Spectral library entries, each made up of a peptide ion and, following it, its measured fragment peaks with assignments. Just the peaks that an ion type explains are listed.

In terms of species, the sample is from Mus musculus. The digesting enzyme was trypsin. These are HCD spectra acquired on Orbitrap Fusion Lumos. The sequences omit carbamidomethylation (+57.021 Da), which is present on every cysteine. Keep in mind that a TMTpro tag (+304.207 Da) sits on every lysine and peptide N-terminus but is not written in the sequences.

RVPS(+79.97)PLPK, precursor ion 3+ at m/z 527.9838
231.161; 7 b(1)^2+ / 274.690; 6 y(2)^2+ / 280.696; 4 b(2)^2+ /
305.214; 12 cleaved tag / 329.222; 5 b(3)^2+ / 363.733; 100 b(4)-H3PO4^2+ /
412.258; 4 b(5)-H3PO4^2+ / 451.320; 11 y(1) / 468.801; 5 b(6)-H3PO4^2+ /
495.325; 56 parent-H3PO4^3+ / 517.789; 4 b(6)^2+ / 543.357; 10 b(2)-NH3 /
548.372; 67 y(2) / 560.384; 4 b(2) / 726.456; 8 b(4)-H3PO4 /
758.508; 17 y(4) / 936.591; 4 b(6)-H3PO4
Reliability: 99%

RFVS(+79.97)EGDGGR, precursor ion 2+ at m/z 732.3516
112.087; 3 R-NH3 immonium / 158.092; 4 y(1)-NH3 / 175.119; 9 y(1) /
289.162; 30 y(3) / 305.214; 7 cleaved tag / 461.210; 6 y(5) /
461.315; 4 b(1) / 590.253; 2 y(6) / 679.455; 2 a(3) /
683.362; 100 parent-H3PO4^2+ / 758.343; 2 y(8)-H3PO4 / 905.411; 4 y(9)-H3PO4 /
905.514; 2 b(5)-H3PO4 / 1042.505; 3 b(6)-H2O / 1077.563; 15 b(7)-H3PO4
Reliability: 99%